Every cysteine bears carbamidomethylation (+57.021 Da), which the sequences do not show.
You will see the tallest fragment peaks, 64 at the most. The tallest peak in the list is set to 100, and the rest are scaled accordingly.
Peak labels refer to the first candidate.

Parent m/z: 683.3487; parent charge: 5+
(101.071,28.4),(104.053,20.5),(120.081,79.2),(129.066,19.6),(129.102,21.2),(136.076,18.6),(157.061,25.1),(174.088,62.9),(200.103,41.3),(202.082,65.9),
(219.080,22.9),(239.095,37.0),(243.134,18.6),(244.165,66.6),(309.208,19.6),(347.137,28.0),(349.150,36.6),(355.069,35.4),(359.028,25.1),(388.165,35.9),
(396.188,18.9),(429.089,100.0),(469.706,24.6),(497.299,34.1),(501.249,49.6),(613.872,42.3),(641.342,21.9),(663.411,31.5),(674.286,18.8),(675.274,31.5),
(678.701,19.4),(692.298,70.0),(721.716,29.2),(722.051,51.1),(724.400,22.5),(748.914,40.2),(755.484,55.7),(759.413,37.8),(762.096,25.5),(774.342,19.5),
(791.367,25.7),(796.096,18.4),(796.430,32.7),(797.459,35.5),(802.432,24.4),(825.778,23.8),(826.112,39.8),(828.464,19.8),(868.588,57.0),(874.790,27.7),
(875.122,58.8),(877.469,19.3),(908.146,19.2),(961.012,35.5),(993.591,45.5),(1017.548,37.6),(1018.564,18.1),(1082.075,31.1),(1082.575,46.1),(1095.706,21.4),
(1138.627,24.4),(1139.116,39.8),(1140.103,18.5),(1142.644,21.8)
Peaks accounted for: 101.071 is Imm-Q; 104.053 is Imm-M; 120.081 is Imm-F; 129.102 is y(1)-H2O; 136.076 is Imm-Y; 174.088 is a(2); 200.103 is AQ internal; 202.082 is b(2); 219.080 is M(ox)A internal; 243.134 is IE internal; 244.165 is y(2); 347.137 is M(ox)AQ internal; 349.150 is b(3); 497.299 is y(9)²⁺; 674.286 is b(6)-H2O; 675.274 is b(6)-NH3; 678.701 is y(17)³⁺; 692.298 is b(6); 721.716 is y(18)³⁺; 722.051 is y(18)³⁺+i; 748.914 is y(13)²⁺; 759.413 is y(19)³⁺; 774.342 is b(7)-NH3; 791.367 is b(7); 797.459 is y(7); 825.778 is y(21)³⁺; 826.112 is y(21)³⁺+i; 874.790 is y(22)³⁺; 875.122 is y(22)³⁺+i; 961.012 is y(16)²⁺; 993.591 is y(9); 1017.548 is y(17)²⁺; 1082.075 is y(18)²⁺; 1082.575 is y(18)²⁺+i; 1138.627 is y(19)²⁺
Interpretation: NSFTNQVM(ox)AQIELWTHPDKYPVGVHFLPK
Estimated confidence: probable
Also possible: -
Theoretical neutral mass: 3411.7074 Da
Backbone bonds with an ion: 13 of 28
Protein match: Adenosylhomocysteinase (AHCY, P23526)
Precursor neutral mass: 3411.707 Da
Residues the ladder does not order: N1-S2, T4-Q6, A9-Q10, W14-H16, P17-Y20, P21-V22, G23-L27, P28-K29

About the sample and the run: The origin of the sample is Homo sapiens. Sample conditions: strain: Jurkat; extract: K-GG peptide immunoprecipitation; method: SILAC triple labelling (light/medium/heavy), basic reversed-phase fractionation; fraction: basic reversed-phase fraction 3. The method of fragmentation was HCD.